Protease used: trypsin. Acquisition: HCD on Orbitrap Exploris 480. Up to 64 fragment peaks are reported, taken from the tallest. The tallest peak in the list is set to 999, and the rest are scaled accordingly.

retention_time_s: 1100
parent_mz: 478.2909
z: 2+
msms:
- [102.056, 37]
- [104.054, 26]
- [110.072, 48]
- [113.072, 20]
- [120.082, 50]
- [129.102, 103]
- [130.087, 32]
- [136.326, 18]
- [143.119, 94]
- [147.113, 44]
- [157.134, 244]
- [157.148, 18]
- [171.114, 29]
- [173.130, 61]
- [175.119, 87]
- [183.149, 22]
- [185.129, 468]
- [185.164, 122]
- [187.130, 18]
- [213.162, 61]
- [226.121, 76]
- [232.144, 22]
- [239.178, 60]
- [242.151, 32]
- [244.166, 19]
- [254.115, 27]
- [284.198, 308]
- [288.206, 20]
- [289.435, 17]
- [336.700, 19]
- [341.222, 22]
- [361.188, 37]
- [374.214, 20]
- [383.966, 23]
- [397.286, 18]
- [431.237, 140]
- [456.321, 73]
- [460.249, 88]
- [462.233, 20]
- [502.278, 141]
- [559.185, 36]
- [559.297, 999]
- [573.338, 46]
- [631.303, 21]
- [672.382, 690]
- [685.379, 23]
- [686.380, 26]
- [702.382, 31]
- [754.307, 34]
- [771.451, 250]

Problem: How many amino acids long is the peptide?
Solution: Its length is 11 residues.

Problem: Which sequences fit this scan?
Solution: ALVLGAGGAAR (confident)

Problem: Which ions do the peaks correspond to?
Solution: y1 +R at 175.119, y4 +GAA at 374.214, y5 +G at 431.237, y6 +A at 502.278, y7 +G at 559.297, y8 +L at 672.382, y8 2+ at 336.700, y9 +V at 771.451, b2 +AL at 185.129, b3 +V at 284.198, b4 +L at 397.286, a2 at 157.134, internal LG-CO at 143.119, internal LG at 171.114, internal LV-CO at 185.164, internal LV at 213.162, internal LGA at 242.151, internal VLGA at 341.222

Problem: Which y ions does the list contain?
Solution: y1, y4, y5, y6, y7, y8 and y9.